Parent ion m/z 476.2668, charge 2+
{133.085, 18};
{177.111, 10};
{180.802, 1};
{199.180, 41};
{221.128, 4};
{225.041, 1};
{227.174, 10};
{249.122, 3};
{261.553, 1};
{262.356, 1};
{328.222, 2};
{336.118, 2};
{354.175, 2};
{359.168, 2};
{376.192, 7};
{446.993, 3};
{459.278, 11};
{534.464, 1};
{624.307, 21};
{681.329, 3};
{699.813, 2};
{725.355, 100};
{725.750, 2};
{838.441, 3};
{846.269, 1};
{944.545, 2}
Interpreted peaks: {"376.192": "y4", "624.307": "y6", "725.355": "y7", "838.441": "y8", "227.174": "b2", "328.222": "b3", "359.168": "y4-NH3", "354.175": "y7-H2O²⁺", "199.180": "a2", "221.128": "int(TF-CO)", "249.122": "int(TF)"}
Likeliest peptide: LITFTSGGR (0.99)
Mods: none
Molecular formula: C42H70N12O13
Monoisotopic mass: 950.5185 Da
Intensity explained: 76%
Cleavages seen: 4 of 8
Neutral mass: 950.519 Da
Order taken from the database: F4-T5, S6-R9

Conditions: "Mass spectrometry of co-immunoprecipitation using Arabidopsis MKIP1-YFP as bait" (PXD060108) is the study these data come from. Derived from Arabidopsis thaliana. Sample conditions: strain: Col-0; extract: anti-YFP co-immunoprecipitate. Digestion enzyme: trypsin. Source instrument: Q Exactive. These are deconvoluted peaks, so an ion of higher charge, the precursor included, can appear at its 1+ m/z.